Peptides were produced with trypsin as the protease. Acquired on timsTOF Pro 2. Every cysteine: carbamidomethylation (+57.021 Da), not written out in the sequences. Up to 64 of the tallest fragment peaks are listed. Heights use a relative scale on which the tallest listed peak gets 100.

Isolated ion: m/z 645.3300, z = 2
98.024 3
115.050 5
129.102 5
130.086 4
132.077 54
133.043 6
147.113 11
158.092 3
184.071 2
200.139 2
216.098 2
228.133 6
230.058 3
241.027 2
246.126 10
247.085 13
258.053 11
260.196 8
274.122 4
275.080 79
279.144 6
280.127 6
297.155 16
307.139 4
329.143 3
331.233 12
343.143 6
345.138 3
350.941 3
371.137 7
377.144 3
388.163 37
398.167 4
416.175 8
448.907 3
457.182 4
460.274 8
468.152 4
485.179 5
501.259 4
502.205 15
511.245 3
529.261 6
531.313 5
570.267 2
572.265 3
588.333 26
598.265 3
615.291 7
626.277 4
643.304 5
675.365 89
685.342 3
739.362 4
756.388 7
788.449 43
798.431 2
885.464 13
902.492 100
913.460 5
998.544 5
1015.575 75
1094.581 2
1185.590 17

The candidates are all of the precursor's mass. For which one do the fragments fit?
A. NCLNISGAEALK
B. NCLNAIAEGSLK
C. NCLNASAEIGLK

A, NCLNISGAEALK. Matching the b and y ions to the spectrum gives 14 for A, 8 for B and 8 for C.

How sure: almost certain
Peak labels: y1 = 147.113; y2 = 260.196; y3 = 331.233; y4 = 460.274; y5 = 531.313; y6 = 588.333; y7 = 675.365; y8 = 788.449; y9 = 902.492; y10 = 1015.575; b2 = 275.080; b3 = 388.163; b4 = 502.205; b5 = 615.291; y1-H2O = 129.102; y1-NH3 = 130.086; y9-NH3 = 885.464; y10-NH3 = 998.544; b2-NH3 = 258.053; b3-NH3 = 371.137; b4-NH3 = 485.179; b5-NH3 = 598.265; a2 = 247.085; LN-CO internal = 200.139; SGA internal = 216.098; LN internal = 228.133; CL-CO internal = 246.126; CL internal = 274.122; GAEA internal = 329.143; SGAE internal = 345.138; C(cam) immonium = 133.043